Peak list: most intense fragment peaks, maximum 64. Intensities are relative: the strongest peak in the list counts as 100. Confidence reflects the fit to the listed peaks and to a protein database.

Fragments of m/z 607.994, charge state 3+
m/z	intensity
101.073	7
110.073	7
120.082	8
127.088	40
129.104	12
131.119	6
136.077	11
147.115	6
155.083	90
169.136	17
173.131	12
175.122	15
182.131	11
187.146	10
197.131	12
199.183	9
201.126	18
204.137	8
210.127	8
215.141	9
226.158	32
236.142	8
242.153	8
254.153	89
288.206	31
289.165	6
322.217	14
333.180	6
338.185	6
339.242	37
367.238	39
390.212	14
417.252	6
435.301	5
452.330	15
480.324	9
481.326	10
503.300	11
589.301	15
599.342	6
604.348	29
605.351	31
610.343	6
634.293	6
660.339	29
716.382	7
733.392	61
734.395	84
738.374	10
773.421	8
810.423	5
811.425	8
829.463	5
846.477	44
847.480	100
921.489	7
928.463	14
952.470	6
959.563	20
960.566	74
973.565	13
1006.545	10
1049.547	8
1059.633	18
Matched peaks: 175.122 y1; 417.252 y3; 589.301 y5; 660.339 y6; 773.421 y7; 921.489 b9; 1049.547 b10; 201.126 a2; 101.073 immonium Q; 110.073 immonium H
Best candidate: DLSAHLVGQQIAGDLER
Estimated probability: 80%
Measured neutral mass: 1820.960 Da

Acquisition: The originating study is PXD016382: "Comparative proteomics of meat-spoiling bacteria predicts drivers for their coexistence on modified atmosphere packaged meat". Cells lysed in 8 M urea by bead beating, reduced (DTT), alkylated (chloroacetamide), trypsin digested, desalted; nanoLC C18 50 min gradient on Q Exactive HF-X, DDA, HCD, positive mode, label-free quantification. Sample details: material: bacterial cells; medium: meat simulation medium; time: exponential growth phase. Protease for the digest: trypsin. Instrument: Q Exactive HF-X; fragmentation: HCD.